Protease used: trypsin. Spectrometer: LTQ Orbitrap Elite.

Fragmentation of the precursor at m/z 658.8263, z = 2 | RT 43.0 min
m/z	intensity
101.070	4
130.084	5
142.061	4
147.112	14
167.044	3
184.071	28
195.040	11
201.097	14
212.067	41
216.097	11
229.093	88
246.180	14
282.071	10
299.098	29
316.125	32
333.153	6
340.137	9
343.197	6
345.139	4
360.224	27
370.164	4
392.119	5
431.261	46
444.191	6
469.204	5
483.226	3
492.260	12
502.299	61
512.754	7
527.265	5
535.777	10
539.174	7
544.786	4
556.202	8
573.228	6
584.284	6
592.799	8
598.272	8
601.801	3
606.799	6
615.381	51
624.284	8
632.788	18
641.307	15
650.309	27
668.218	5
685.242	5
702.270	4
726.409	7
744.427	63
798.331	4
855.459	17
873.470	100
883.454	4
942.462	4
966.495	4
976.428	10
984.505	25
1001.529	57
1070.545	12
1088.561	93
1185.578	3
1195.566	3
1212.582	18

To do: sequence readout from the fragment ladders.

From precursor m/z 658.8263 and charge 2+, the neutral mass comes to 1315.638 Da.

The y ladder begins at 19.018 (water plus a proton) and is read from the C-terminus:
y1 147.112: +128.094 = K
y2 246.180: +99.068 = V
y3 360.224: +114.044 = N
y4 431.261: +71.037 = A
y5 502.299: +71.038 = A
y6 615.381: +113.082 = L/I
y7 744.427: +129.046 = E
y8 873.470: +129.043 = E
y9 1001.529: +128.059 = Q
y10 1088.561: +87.032 = S
Whole peptide (MH+) minus the last y ion: 228.08 = perhaps M + P, or N + N (order unknown)

b series, N-terminal end first, starting from the mass of a proton (1.007):
b2 229.093: +228.086 = perhaps M + P, or N + N (order unknown)
b3 316.125: +87.032 = S
b5 573.228: +257.103 = perhaps A + W, or E + Q (order unknown)
b6 702.270: +129.042 = E

These steps get as far as [228.086]SQEELAANVK, leaving the gaps open. Leu and Ile weigh the same, so both are written L.

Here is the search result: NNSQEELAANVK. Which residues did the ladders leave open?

NN weighs 228.086, for the gap of 228.086.
Calculated mass 1315.637 Da; observed 1315.638 Da.

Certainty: firm, 99%
Ion assignments:
147.112 y_1+
246.180 y_2+
360.224 y_3+
431.261 y_4+
502.299 y_5+
615.381 y_6+
744.427 y_7+
873.470 y_8+
1001.529 y_9+
1088.561 y_10+
544.786 y_10++
601.801 y_11++
229.093 b_2+
316.125 b_3+
573.228 b_5+
702.270 b_6+
130.084 y_1-NH3+
343.197 y_3-NH3+
726.409 y_7-H2O+
855.459 y_8-H2O+
984.505 y_9-NH3+
492.260 y_9-H2O++
1070.545 y_10-H2O+
535.777 y_10-H2O++
1185.578 y_11-NH3+
592.799 y_11-H2O++
212.067 b_2-NH3+
299.098 b_3-NH3+
556.202 b_5-NH3+
685.242 b_6-NH3+
798.331 b_7-NH3+
201.097 a_2+
650.309 precursor-NH3++
216.097 int(SQ)
345.139 int(SQE)
101.070 immonium Q